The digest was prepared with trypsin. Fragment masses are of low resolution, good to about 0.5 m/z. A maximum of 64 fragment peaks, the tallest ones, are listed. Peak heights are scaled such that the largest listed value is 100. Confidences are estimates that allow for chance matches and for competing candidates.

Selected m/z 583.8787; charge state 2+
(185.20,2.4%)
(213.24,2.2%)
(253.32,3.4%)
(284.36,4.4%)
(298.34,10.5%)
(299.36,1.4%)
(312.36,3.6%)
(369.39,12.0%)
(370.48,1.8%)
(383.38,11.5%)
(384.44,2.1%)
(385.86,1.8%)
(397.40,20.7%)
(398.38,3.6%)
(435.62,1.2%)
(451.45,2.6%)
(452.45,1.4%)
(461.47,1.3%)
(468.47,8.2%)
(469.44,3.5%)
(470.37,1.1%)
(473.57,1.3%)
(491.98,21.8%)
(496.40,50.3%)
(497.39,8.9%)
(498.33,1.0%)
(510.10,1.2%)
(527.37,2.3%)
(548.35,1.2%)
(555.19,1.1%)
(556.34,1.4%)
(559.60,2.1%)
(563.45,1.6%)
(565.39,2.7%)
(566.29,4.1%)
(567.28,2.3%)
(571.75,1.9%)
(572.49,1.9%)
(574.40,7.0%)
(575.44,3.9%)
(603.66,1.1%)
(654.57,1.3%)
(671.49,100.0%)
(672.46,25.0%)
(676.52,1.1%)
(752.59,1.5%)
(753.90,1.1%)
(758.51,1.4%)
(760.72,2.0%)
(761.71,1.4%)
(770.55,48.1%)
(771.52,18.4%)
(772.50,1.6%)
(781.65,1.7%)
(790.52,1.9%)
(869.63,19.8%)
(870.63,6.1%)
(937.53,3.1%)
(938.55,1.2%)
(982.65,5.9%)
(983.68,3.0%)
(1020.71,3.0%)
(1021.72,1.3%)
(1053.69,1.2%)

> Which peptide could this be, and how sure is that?
1. LALVVPGSGLIK, 98%

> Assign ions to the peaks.
mz,ion
185.20,b2
298.34,b3
369.39,a4
397.40,b4
398.38,b4 isotope
468.47,a5
491.98,y10++
496.40,b5
497.39,b5 isotope
527.37,y11++
565.39,a6
574.40,y6
671.49,y7
672.46,y7 isotope
770.55,y8
771.52,y8 isotope
869.63,y9
870.63,y9 isotope
982.65,y10
983.68,y10 isotope
1020.71,b11
1021.72,b11 isotope

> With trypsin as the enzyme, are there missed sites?
There are none.

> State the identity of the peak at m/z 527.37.
m/z 527.37: y11++, the last 11 residues (ALVVPGSGLIK), charge 2+.

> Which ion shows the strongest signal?
The peak at m/z 671.49 comes from y7, that is, the last 7 residues (PGSGLIK), charge 1+.